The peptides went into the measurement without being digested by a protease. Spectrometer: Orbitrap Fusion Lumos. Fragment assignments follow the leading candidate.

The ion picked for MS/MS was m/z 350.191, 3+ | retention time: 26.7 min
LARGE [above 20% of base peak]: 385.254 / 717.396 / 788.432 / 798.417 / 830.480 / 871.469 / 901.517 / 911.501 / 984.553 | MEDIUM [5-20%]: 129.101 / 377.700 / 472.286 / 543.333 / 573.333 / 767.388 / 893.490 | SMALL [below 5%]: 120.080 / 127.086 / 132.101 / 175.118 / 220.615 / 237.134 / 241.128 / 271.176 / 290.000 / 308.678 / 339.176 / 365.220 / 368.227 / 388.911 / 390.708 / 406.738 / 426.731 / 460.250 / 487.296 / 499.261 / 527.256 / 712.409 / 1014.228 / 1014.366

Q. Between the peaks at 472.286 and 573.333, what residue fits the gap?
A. Observed difference: 101.047. Matching residue: threonine (T). Residue mass: 101.048.

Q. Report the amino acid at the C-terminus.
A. L/I, that is, leucine or isoleucine.

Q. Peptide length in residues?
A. It contains 9 residues.

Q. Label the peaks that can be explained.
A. {"y1": 132.101, "y3": 385.254, "y4": 472.286, "y5": 573.333, "y6^2+": 365.220, "y7": 830.480, "y8": 901.517, "y2-NH3": 271.176, "y3-NH3": 368.227, "y6-NH3": 712.409, "y7-H2O^2+": 406.738}

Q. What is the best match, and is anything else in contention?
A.
1. M[Oxidation]ATRTSPRL (secure, 99%)

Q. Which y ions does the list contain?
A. y1, y3, y4, y5, y6, y7 and y8.

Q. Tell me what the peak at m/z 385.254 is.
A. Peak at m/z 385.254, assigned y3: the last 3 residues (PRL), charge 1+.